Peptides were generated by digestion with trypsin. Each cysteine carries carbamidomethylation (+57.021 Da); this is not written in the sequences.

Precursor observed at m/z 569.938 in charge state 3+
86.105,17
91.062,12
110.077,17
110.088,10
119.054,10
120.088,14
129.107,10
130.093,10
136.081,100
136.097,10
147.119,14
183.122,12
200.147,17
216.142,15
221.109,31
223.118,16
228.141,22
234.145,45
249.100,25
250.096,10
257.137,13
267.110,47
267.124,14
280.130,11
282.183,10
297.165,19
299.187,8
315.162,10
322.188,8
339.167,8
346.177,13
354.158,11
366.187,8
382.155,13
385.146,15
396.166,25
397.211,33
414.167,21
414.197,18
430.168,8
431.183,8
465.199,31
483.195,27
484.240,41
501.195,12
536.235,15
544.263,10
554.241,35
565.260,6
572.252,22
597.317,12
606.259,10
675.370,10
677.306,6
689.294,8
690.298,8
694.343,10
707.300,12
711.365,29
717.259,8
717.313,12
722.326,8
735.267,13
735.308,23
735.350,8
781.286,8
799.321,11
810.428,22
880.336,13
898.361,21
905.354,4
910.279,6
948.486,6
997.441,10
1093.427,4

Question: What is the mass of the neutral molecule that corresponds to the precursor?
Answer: 1706.792 Da; that is (m/z − 1.00728) times 3.

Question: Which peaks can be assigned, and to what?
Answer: y2 234.15, y3 397.21, y4 484.24, y5 597.32, y6 711.37, y7 810.43, b2 267.11, b3 414.17, b4 501.20, b5 572.25, b6 735.31, b7 898.36, b8 997.44, y2-H2O 216.14, y6-NH3 694.34, b2-H2O 249.10, b3-H2O 396.17, b4-H2O 483.20, b5-H2O 554.24, b6-H2O 717.31, b7-H2O 880.34, internal NIS 315.16

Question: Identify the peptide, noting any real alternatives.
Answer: EHFSAYYVNISYSK (prob. 99%)

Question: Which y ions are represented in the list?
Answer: y2, y3, y4, y5, y6 and y7.